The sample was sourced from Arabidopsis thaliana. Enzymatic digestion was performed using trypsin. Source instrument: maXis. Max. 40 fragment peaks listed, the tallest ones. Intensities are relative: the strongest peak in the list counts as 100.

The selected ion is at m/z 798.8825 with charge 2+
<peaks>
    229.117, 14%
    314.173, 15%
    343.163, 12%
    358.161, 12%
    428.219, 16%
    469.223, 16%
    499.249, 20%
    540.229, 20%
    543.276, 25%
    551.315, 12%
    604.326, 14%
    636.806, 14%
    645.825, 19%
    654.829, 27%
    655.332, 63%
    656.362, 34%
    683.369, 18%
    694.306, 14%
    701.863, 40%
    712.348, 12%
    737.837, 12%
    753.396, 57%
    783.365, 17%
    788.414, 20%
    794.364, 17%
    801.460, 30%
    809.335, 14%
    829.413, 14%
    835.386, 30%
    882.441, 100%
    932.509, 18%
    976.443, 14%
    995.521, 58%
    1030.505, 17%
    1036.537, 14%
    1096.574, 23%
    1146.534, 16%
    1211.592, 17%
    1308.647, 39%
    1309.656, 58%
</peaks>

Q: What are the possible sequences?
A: SSNPDTIEAMFASVK 0.99

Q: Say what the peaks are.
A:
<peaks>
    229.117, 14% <unassigned>
    314.173, 15% <int. IEA>
    343.163, 12% <unassigned>
    358.161, 12% <unassigned>
    428.219, 16% <unassigned>
    469.223, 16% <unassigned>
    499.249, 20% <unassigned>
    540.229, 20% <unassigned>
    543.276, 25% <unassigned>
    551.315, 12% <y5>
    604.326, 14% <unassigned>
    636.806, 14% <unassigned>
    645.825, 19% <y12-H2O^2>
    654.829, 27% <y12^2>
    655.332, 63% <unassigned>
    656.362, 34% <unassigned>
    683.369, 18% <unassigned>
    694.306, 14% <unassigned>
    701.863, 40% <unassigned>
    712.348, 12% <unassigned>
    737.837, 12% <unassigned>
    753.396, 57% <y7>
    783.365, 17% <unassigned>
    788.414, 20% <unassigned>
    794.364, 17% <unassigned>
    801.460, 30% <unassigned>
    809.335, 14% <unassigned>
    829.413, 14% <unassigned>
    835.386, 30% <unassigned>
    882.441, 100% <y8>
    932.509, 18% <unassigned>
    976.443, 14% <unassigned>
    995.521, 58% <y9>
    1030.505, 17% <unassigned>
    1036.537, 14% <unassigned>
    1096.574, 23% <y10>
    1146.534, 16% <unassigned>
    1211.592, 17% <y11>
    1308.647, 39% <y12>
    1309.656, 58% <y12 isotope>
</peaks>

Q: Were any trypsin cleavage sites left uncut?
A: No, none.

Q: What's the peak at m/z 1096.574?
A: The peak at m/z 1096.574 is assigned to y10, which represents the last 10 residues (TIEAMFASVK), charge 1+.

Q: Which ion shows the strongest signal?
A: m/z 882.441 is assigned as y8, that is, the last 8 residues (EAMFASVK), charge 1+.